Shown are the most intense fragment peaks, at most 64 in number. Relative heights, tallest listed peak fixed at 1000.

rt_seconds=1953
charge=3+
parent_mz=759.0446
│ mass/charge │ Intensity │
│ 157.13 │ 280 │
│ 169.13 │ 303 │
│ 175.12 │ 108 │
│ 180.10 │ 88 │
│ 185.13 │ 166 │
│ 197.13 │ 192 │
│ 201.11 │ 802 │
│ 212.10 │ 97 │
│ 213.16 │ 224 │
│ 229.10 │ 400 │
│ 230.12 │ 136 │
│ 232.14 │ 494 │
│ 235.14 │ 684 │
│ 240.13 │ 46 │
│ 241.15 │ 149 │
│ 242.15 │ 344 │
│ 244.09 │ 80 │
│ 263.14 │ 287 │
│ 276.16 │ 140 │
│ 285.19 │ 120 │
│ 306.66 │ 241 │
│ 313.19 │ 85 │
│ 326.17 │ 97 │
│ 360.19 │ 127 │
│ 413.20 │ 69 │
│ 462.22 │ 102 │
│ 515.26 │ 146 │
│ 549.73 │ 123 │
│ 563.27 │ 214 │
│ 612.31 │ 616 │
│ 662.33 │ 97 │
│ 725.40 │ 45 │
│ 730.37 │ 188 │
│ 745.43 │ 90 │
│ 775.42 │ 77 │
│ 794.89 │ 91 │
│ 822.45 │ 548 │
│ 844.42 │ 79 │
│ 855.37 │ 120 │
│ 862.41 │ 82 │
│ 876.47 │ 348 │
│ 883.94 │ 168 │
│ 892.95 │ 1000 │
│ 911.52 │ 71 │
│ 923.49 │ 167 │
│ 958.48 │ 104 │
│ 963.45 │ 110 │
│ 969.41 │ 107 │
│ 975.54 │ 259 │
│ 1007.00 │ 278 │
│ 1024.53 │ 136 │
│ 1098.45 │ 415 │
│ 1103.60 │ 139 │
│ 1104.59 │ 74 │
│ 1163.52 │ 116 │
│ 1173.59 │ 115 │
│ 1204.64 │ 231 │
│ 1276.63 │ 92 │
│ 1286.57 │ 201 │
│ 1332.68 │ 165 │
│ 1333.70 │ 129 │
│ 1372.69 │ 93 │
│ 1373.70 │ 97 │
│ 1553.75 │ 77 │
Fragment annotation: y1 +R at 175.12, y2 +G at 232.14, y5 +PAD at 515.26, y6 +P at 612.31, y6^2 at 306.66, y7 +L at 725.40, y8 +P at 822.45, y9 +T at 923.49, y10 +T at 1024.53, y13 +PNH at 1372.69, y14^2 +S at 730.37, y15^2 +E at 794.89, y16^2 +V at 844.42, y17^2 +P at 892.95, y18^2 +M at 958.48, y19^2 +P at 1007.00, b2 +VY at 263.14, b3 +P at 360.19, y17-18^2 at 883.94, a2 at 235.14, int PV-28 at 169.13, int PV at 197.13, int PM-28 at 201.11, int PN at 212.10, int PM at 229.10, int ADG at 244.09, int PVE at 326.17, int PVES at 413.20, y13 iso1 at 1373.70
Suggested sequence: VYPMPVESPNHTTPLPPADGR (prob. 99%)
PTMs: none; Molecular formula: C101H155N27O31S; Mass error: +0.7 ppm; Matched intensity: 59%; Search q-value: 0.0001; Source protein: FTP domain-containing protein (MXAN_3676, Q1D660); Protein positions: 295-315; Organism: Myxococcus xanthus; Observed mass: 2274.112 Da; Order not fixed by the main ion series: V1-Y2, P9-H11, P17-D19

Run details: Source species: Myxococcus xanthus DK 1622. Conditions of this sample: strain: DK1622 derivative. Proteins were proteolysed with trypsin. Spectrometer: Q Exactive.